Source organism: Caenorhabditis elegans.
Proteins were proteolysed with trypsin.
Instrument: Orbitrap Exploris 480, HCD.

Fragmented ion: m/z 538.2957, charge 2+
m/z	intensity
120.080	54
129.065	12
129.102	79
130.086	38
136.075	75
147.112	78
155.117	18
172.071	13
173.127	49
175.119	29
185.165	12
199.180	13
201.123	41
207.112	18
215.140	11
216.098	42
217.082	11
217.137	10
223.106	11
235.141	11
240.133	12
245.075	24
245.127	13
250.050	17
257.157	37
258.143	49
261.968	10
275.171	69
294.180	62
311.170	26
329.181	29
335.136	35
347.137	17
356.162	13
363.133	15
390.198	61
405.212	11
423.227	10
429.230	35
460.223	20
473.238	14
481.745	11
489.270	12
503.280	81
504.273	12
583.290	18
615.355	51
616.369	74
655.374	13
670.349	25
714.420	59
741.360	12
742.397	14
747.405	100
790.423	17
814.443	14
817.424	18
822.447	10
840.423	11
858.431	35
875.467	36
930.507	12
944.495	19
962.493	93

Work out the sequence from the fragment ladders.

The precursor ion (m/z 538.2957, charge 2+) has a neutral mass of 1074.577 Da.

y series (read from the C-terminus; start 19.018, water plus a proton):
y1 147.112: +128.094 = K
y2 275.171: +128.059 = Q
y3 390.198: +115.027 = D
y4 503.280: +113.082 = L/I
y5 616.369: +113.089 = L/I
y6 747.405: +131.036 = M
y7 875.467: +128.062 = Q
y8 962.493: +87.026 = S
Subtract the last y ion from the whole peptide (MH+): 113.09 = L/I

For the b series, read from the N-terminus and start from a proton (1.007):
b2 201.123: +200.116 = tentatively L/I + S, or T + V, order unknown
b3 329.181: +128.058 = Q
b4 460.223: +131.042 = M

Calculated mass 1074.574 Da; matched peptide LSQMILDQK. The ladders do not distinguish L from I.

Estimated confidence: very high
Peak assignments: y(1)-H2O (129.102), y(1)-NH3 (130.086), y(1) (147.112), a(2) (173.127), b(2) (201.123), int. SQ (216.098), y(2)-NH3 (258.143), y(2) (275.171), b(3)-H2O (311.170), b(3) (329.181), int. SQM (347.137), y(3) (390.198), y(7)-H2O²⁺ (429.230), b(4) (460.223), y(8)-NH3²⁺ (473.238), y(4) (503.280), y(5) (616.369), y(6) (747.405), y(7)-NH3 (858.431), y(7) (875.467), y(8)-H2O (944.495), y(8) (962.493)